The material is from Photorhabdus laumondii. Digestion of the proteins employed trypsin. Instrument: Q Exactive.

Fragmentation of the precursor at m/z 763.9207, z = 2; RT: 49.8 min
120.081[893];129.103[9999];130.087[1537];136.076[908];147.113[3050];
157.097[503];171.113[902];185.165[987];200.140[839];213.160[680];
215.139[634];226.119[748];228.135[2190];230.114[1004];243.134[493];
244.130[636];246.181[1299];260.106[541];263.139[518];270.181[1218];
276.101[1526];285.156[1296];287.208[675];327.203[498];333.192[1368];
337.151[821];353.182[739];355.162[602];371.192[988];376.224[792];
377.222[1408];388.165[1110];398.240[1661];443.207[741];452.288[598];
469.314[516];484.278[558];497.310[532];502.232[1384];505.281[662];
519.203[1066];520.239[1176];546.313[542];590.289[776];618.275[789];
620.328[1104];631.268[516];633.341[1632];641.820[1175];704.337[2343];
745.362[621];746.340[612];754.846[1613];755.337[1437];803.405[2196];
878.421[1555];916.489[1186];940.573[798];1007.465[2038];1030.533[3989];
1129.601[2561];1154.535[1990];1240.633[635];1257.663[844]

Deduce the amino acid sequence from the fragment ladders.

In neutral form, the 2+ precursor at m/z 763.9207 has a mass of 1525.827 Da.

y series, reading in from the C-terminus, initial value water plus a proton (19.018):
y1 147.113: +128.095 = K
y2 333.192: +186.079 = W
y4 590.289: +257.097 = possibly A + W, or C(+57.02) + P, or E + Q (order not shown)
y5 704.337: +114.048 = N
y6 803.405: +99.068 = V
y7 916.489: +113.084 = L/I
y8 1030.533: +114.044 = N
y9 1129.601: +99.068 = V
y10 1257.663: +128.062 = Q
Difference between MH+ and the last y ion: 269.17 = possibly L/I + R (order not shown)

b ions in order from the N-terminus, measured from a proton (1.007):
b2 171.113: +170.106 = possibly A + V, or G + L/I (order not shown)
b3 270.181: +99.068 = V
b4 398.240: +128.059 = Q
b5 497.310: +99.070 = V

Result: (170.106 Da)VQVNLVN(257.097 Da)WK, incomplete where a mass is shown. L stands for leucine or isoleucine, which have the same mass.

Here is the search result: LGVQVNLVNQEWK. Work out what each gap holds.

LG accounts for the 170.106 gap (calc. 170.106).
QE accounts for the 257.097 gap (calc. 257.101).
Total: 1525.825 Da calculated, 1525.827 Da from the precursor.

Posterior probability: 99%
Fragment annotation: y1 at 147.113; y2 at 333.192; y4 at 590.289; y5 at 704.337; y6 at 803.405; y7 at 916.489; y8 at 1030.533; y9 at 1129.601; y10 at 1257.663; b2 at 171.113; b3 at 270.181; b4 at 398.240; b5 at 497.310; y1-18 at 129.103; y1-17 at 130.087; y10-17 at 1240.633; y10-18^2+ at 620.328; a5 at 469.314; int. GVQ at 285.156; int. VQV at 327.203